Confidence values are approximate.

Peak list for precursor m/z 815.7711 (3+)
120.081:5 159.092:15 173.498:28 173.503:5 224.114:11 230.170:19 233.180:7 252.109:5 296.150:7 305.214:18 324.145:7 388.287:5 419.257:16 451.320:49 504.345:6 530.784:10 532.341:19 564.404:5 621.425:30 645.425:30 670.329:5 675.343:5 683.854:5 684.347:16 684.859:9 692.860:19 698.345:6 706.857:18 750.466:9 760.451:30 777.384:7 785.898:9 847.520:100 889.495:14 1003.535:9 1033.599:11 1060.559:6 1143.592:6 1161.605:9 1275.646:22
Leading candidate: (+304.21)-NLIDENGTNHWPEGLK(+304.21) (secure)
PTMs: a TMTpro tag on the N-terminus and a TMTpro tag on K16
Formula: C96[13C]14H171N25[15N]4O33
Share of listed intensity explained: 76%
Protein: Ran-binding protein 6 (Ranbp6, D4A634)
Protein positions: 127-142
Interpreted peaks:
mz,ion
847.520,y5
451.320,y1
645.425,b3
621.425,y3
760.451,b4
1275.646,b9
532.341,b2
305.214,cleaved tag
706.857,b10^2
419.257,b1
159.092,immonium W
889.495,b5
1033.599,y6
224.114,internal NH-28
684.859,y9-17^2
750.466,y4
1003.535,b6
1161.605,b8
296.150,internal HW-28
324.145,internal HW
1060.559,b7
698.345,b10-17^2
504.345,a2
1143.592,b8-18
564.404,y2
252.109,internal NH

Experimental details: The biological material was derived from Rattus norvegicus. Conditions of this sample: material: whole brain. Proteins were digested with trypsin. The fragmentation method was HCD, and the measurements were made on Orbitrap Fusion.